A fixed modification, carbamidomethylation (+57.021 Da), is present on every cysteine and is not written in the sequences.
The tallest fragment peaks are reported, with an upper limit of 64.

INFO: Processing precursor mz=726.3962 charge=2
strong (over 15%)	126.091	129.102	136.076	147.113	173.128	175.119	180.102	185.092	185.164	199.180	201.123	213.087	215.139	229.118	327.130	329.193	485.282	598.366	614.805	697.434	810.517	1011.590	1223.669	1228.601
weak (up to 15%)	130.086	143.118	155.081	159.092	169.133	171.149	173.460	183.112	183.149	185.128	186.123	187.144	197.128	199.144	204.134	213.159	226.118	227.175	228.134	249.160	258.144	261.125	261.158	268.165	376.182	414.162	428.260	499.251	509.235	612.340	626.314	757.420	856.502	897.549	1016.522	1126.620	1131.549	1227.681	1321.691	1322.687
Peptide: DIPDNSLVLGVPGR (0.99)
Mods: none | Error: -0.1 ppm | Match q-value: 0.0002 | Measured neutral mass: 1450.778 Da
Explained peaks: y1 = 175.12 | y3 = 329.19 | y4 = 428.26 | y5 = 485.28 | y6 = 598.37 | y7 = 697.43 | y8 = 810.52 | y9 = 897.55 | y10 = 1011.59 | y11 = 1126.62 | y12 = 1223.67 | y12(2+) = 612.34 | b2 = 229.12 | a2 = 201.12 | int PDN = 327.13 | int PDNS = 414.16 | int PDNSLV = 626.31

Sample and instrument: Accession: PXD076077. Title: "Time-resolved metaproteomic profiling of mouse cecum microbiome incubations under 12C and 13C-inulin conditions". Proteins were subjected to digestion with trypsin. Measured on Orbitrap Fusion (HCD).